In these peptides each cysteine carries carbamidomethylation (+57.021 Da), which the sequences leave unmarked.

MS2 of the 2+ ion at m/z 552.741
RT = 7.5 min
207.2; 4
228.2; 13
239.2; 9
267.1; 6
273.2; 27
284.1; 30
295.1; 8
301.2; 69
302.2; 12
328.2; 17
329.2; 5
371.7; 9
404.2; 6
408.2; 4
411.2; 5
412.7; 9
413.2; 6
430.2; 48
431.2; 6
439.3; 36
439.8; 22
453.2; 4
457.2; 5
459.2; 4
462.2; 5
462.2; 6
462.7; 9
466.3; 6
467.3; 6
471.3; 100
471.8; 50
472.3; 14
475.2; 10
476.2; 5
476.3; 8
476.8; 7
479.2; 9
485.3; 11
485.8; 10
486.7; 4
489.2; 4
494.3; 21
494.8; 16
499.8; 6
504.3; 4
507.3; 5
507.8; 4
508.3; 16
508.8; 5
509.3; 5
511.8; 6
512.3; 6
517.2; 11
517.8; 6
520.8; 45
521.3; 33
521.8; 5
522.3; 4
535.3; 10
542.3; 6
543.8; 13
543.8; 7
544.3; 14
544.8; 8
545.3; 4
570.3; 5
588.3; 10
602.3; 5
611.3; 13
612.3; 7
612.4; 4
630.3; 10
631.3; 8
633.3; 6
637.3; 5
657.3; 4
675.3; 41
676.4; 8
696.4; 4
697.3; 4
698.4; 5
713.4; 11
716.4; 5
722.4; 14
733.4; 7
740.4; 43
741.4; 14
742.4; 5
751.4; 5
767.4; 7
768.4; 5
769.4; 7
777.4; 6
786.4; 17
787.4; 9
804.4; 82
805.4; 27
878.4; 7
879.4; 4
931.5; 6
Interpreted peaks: {"328.2": "y3 +THA", "475.2": "y4 +M[+15.9949]", "588.3": "y5 +L", "675.3": "y6 +S", "804.4": "y7 +E", "471.3": "y8²⁺ +H", "301.2": "b2 +YH", "430.2": "b3 +E", "517.2": "b4 +S", "630.3": "b5 +L", "777.4": "b6 +M[+15.9949]", "878.4": "b7 +T", "439.8": "b7²⁺", "508.3": "b8²⁺ +H", "457.2": "y4-H2O", "570.3": "y5-H2O", "657.3": "y6-H2O", "786.4": "y7-H2O", "273.2": "a2", "489.2": "a4", "602.3": "a5", "543.8": "prec-H2O²⁺", "431.2": "b3+i", "676.4": "y6+i", "787.4": "y7-H2O+i", "805.4": "y7+i", "879.4": "b7+i"}
Best match: YHESLM[+15.9949]THA
Probability: 0.99
Could also be: none in contention
Calculated monoisotopic mass: 1103.4706 Da | Intensity explained: 45% | Cleavages seen: 8 of 8 | Protein: Cysteine proteinase 1, mitochondrial (LAP3, Q01532) | Residues: 391-399 | Precursor neutral mass: 1103.467 Da | Cleavage: one end was not made by the enzyme

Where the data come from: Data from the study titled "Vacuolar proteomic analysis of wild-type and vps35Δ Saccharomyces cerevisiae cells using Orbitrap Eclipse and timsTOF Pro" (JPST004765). Biological source: Saccharomyces cerevisiae. Recorded for this sample: strain: BY4741; material: isolated vacuoles; genotype: wild type; time: stationary phase. The sample was digested using trypsin. Fragment masses are of low resolution, good to about 0.5 m/z.